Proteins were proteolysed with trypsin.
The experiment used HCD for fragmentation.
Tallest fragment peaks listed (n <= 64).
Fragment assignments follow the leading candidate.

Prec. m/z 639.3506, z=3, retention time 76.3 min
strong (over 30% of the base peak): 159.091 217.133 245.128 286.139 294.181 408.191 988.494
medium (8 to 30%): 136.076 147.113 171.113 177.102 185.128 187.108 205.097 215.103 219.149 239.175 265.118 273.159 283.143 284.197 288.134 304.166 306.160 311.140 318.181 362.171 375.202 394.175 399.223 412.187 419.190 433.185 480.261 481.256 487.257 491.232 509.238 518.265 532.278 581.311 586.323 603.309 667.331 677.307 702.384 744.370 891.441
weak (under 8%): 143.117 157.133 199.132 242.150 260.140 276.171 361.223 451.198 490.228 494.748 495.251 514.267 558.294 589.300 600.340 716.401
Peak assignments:
mz,ion
136.076,immonium Y
143.117,a2
147.113,y1
159.091,immonium W
171.113,b2
276.171,y2-18
284.197,internal VAL
286.139,internal DVA
294.181,y2
304.166,internal GFV
318.181,b3
362.171,internal FVD
394.175,internal FYT-18
399.223,internal DVAL
408.191,internal PFY
412.187,internal FYT
419.190,internal GFVD
433.185,internal YTW-18
451.198,internal YTW
480.261,y3
494.748,y7^2
495.251,y7^2 iso1
509.238,internal PFYT
514.267,b5-18
532.278,b5
581.311,y4
702.384,b7
744.370,y5
891.441,y6
988.494,y7
Rank 1: LGFVDVALIPFYTWFK (0.99)
Share of listed intensity explained: 53%
Bonds covered: 11 of 15
Precursor neutral mass: 1915.030 Da
Residues the ladder does not order: L1-G2, V4-D5, V6-A7